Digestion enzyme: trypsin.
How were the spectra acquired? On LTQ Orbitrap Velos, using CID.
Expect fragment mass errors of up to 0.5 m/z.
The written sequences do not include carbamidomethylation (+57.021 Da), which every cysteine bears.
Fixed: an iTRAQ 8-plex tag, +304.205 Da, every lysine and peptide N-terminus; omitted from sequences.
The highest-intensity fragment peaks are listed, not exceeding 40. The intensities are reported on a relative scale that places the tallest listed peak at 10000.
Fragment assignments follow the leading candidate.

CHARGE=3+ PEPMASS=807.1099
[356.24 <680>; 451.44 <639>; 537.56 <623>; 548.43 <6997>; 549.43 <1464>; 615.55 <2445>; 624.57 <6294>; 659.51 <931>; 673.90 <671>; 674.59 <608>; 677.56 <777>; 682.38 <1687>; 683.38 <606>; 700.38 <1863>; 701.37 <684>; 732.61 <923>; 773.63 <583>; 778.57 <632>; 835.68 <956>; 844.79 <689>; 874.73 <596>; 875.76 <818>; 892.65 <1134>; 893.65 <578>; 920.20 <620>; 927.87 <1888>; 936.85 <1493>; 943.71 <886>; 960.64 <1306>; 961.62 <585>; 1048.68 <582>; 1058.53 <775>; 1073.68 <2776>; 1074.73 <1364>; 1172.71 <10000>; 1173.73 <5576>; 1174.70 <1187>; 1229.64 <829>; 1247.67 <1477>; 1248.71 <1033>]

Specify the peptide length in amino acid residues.
The peptide has 17 residues.

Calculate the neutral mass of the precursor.
2418.308 Da, i.e. (m/z − 1.00728) × 3.

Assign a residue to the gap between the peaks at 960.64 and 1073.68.
The step is 113.04; leucine or isoleucine (L/I) has residue mass 113.08 and matches it.

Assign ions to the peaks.
| m/z | ion |
|---|---|
| 451.44 | y1 |
| 548.43 | y2 |
| 549.43 | y2 isotope |
| 615.55 | y9-H2O^2 |
| 624.57 | y9^2 |
| 659.51 | b3 |
| 673.90 | y10^2 |
| 677.56 | y3 |
| 700.38 | b10^2 |
| 778.57 | y4 |
| 835.68 | y5 |
| 892.65 | y6 |
| 893.65 | y6 isotope |
| 936.85 | b15^2 |
| 960.64 | b6 |
| 961.62 | b6 isotope |
| 1073.68 | b7 |
| 1074.73 | b7 isotope |
| 1172.71 | b8 |
| 1173.73 | b8 isotope |
| 1247.67 | y9 |
| 1248.71 | y9 isotope |

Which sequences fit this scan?
QLIDEGIVPEEGGTEPK (99%)

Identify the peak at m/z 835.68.
The signal at m/z 835.68 is annotated y5: the last 5 residues (GTEPK), charge 1+.

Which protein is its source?
Zc3hc1 protein (Zc3hc1, B2RYM6, Rattus norvegicus), residues 34 to 50.

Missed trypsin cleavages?
Zero missed sites.